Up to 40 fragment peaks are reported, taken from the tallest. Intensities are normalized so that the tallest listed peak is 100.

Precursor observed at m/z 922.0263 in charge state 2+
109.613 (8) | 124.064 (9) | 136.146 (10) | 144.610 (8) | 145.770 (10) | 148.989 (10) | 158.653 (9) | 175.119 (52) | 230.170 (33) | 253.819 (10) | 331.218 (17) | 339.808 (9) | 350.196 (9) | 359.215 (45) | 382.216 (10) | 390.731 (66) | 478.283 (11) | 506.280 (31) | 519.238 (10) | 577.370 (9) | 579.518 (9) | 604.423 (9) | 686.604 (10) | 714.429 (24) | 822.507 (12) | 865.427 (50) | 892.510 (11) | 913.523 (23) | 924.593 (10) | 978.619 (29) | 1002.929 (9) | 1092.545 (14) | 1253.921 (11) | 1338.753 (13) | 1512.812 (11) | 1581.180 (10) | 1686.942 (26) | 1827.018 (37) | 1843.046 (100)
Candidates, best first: {"(+229.16)-EFPFDVQPIPLRR": "99%"}
Elemental formula: C84[13C]4H136N21[15N]O21
Precursor mass error: +1.4 ppm
Intensity explained: 52%
Cleavages seen: 6 of 12
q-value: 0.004
Protein's organism: Mus musculus
Neutral mass: 1842.038 Da
Order taken from the database: P3-D5, V6-Q7, P8-L11
Peak labels:
- y1, 175.119
- cleaved tag, 230.170
- y2, 331.218
- b1, 359.215
- a2, 478.283
- b2, 506.280
- b5, 865.427
- precursor-NH3++, 913.523
- y8, 978.619
- b7, 1092.545
- b11, 1512.812
- precursor, 1843.046

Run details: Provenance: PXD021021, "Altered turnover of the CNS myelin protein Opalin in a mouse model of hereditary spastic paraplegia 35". The sample analysed here came from Mus musculus. Experimental condition: material: brain myelin; mixed conditions: wild type and FA2H knockout at 6, 13 and 17 months. Cleaved with trypsin. Acquisition was done on LTQ Orbitrap Velos. Fragment peaks have been charge-reduced to 1+ wherever their charge could be determined.